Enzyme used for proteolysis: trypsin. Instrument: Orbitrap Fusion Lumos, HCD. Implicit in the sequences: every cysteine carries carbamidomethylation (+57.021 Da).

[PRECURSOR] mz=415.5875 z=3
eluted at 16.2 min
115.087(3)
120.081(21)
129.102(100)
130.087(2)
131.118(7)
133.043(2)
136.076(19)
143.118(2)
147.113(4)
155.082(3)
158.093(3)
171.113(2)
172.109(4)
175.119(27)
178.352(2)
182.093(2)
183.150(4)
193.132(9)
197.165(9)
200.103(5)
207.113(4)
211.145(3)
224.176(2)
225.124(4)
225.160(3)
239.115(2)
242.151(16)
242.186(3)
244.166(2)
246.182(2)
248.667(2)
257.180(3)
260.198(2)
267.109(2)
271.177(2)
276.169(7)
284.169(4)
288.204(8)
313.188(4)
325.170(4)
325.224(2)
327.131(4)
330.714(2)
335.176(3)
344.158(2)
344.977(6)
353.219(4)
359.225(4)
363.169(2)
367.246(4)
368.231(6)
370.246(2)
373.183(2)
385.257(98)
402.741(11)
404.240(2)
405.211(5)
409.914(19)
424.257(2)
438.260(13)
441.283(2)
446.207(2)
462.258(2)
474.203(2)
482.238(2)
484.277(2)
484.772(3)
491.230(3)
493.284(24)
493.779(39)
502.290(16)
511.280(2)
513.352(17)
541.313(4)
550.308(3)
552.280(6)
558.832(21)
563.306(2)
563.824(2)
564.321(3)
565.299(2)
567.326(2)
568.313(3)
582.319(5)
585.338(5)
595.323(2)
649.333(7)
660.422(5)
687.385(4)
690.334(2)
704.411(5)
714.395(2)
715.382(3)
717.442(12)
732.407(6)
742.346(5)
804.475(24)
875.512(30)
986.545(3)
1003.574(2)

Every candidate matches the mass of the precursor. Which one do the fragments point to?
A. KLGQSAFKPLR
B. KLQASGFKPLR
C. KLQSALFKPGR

B: KLQASGFKPLR. The counts of b and y ions that match are 14 for A, 22 for B and 10 for C.

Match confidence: very high
Explained peaks:
175.119 → y1
288.204 → y2
385.257 → y3
193.132 → y3++
513.352 → y4
257.180 → y4++
660.422 → y5
330.714 → y5++
717.442 → y6
359.225 → y6++
804.475 → y7
402.741 → y7++
875.512 → y8
438.260 → y8++
1003.574 → y9
502.290 → y9++
558.832 → y10++
242.186 → b2
370.246 → b3
441.283 → b4
585.338 → b6
732.407 → b7
158.093 → y1-NH3
271.177 → y2-NH3
367.246 → y3-H2O
368.231 → y3-NH3
248.667 → y4-NH3++
986.545 → y9-NH3
493.284 → y9-H2O++
493.779 → y9-NH3++
224.176 → b2-H2O
225.160 → b2-NH3
353.219 → b3-NH3
424.257 → b4-NH3
567.326 → b6-H2O
568.313 → b6-NH3
284.169 → b6-H2O++
714.395 → b7-H2O
715.382 → b7-NH3
704.411 → a7
409.914 → parent-NH3+++
172.109 → int(QA-CO)
183.150 → int(PL-CO)
200.103 → int(QA)
211.145 → int(PL)
242.151 → int(LQ)
276.169 → int(FK)
313.188 → int(LQA)
344.158 → int(QASG)
363.169 → int(ASGF)
120.081 → immonium F